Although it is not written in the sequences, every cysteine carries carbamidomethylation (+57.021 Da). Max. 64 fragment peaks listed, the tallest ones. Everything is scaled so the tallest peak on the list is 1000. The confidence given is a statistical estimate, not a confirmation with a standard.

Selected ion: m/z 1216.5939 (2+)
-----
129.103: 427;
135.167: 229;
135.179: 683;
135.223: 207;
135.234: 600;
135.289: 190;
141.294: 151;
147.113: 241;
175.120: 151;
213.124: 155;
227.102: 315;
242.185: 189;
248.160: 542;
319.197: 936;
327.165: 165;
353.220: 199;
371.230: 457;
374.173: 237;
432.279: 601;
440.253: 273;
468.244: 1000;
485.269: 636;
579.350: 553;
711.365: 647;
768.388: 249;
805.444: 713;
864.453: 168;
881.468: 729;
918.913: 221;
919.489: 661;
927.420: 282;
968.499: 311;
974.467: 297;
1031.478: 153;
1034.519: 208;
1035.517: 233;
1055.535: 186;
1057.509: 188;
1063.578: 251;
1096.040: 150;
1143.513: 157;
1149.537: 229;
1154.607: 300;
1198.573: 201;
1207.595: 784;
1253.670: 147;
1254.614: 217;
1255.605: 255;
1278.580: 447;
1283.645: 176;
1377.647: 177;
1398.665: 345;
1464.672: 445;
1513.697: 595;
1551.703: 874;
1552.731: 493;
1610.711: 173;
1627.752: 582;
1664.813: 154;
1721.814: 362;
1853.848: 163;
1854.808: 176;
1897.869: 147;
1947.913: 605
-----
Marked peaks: 147.11 (y1 +K), 248.16 (y2 +T), 319.20 (y3 +A), 432.28 (y4 +L), 579.35 (y5 +F), 805.44 (y7 +PE), 919.49 (y8 +N), 1034.52 (y9 +D), 1149.54 (y10 +D), 1278.58 (y11 +E), 1377.65 (y12 +V), 1464.67 (y13 +S), 1551.70 (y14 +S), 1664.81 (y15 +L), 1721.81 (y16 +G), 1947.91 (y18 +PE), 974.47 (y18(2+)), 1031.48 (y19(2+) +N), 242.19 (b2 +KL), 371.23 (b3 +E), 485.27 (b4 +N), 711.37 (b6 +PE), 768.39 (b7 +G), 881.47 (b8 +L), 968.50 (b9 +S), 1055.54 (b10 +S), 1154.61 (b11 +V), 1283.65 (b12 +E), 1398.67 (b13 +D), 1513.70 (b14 +D), 1627.75 (b15 +N), 1853.85 (b17 +PE), 927.42 (b17(2+)), 1057.51 (b19(2+) +FL), 129.10 (y1-H2O), 353.22 (b3-H2O), 468.24 (b4-NH3), 864.45 (b8-NH3), 1610.71 (b15-NH3), 918.91 (b17-NH3(2+)), 1207.60 (precursor-H2O(2+)), 227.10 (internal PE), 374.17 (internal PEF), 1035.52 (y9 isotope)
Peptide call: KLENPEGLSSVEDDNPEFLATK [very high]
Mods: none
Chemical formula: C105H166N26O40
Calculated mass: 2431.1755 Da
Matched intensity: 78%
Cleavages seen: 18 of 21
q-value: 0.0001
Protein match: Saccharopine dehydrogenase NADP binding domain-containing protein (AXG93_3911s1550, A0A176W4K9)
Organism: Marchantia polymorpha
Neutral mass: 2431.173 Da

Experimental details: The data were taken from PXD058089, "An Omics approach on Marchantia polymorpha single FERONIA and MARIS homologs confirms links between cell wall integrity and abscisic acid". Sample from Marchantia polymorpha. Recorded for this sample: run type: fraction series; material: thallus with rhizoids; pooled conditions: Tak-1, Tak-2, Mpfer-1, Mpmri-1; extract: strong cation exchange fractionation; fraction: SCX fraction 6. Protein digestion was performed with trypsin. Instrument: Q Exactive Plus, HCD.